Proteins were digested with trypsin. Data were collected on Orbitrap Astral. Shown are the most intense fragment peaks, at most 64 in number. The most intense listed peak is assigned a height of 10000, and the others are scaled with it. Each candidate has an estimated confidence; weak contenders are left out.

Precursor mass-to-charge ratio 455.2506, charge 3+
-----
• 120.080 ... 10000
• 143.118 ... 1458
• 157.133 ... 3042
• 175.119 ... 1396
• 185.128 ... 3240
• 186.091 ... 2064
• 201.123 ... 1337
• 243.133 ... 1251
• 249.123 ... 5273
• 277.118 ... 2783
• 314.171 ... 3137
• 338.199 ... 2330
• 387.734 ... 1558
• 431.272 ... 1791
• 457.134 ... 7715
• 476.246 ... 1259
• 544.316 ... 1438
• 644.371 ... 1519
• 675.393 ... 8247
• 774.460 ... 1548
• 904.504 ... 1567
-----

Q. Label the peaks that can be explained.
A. y1+ at 175.119; y3+ at 431.272; y5+ at 675.393; y5++ at 338.199; y6+ at 774.460; y6++ at 387.734; y9++ at 544.316; b2+ at 277.118; a2+ at 249.123; int AL-CO at 157.133; int AL at 185.128; int LE at 243.133; int EAL at 314.171; Imm-F at 120.080

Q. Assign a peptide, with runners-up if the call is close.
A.
1) FEALEVPFQKR [0.99]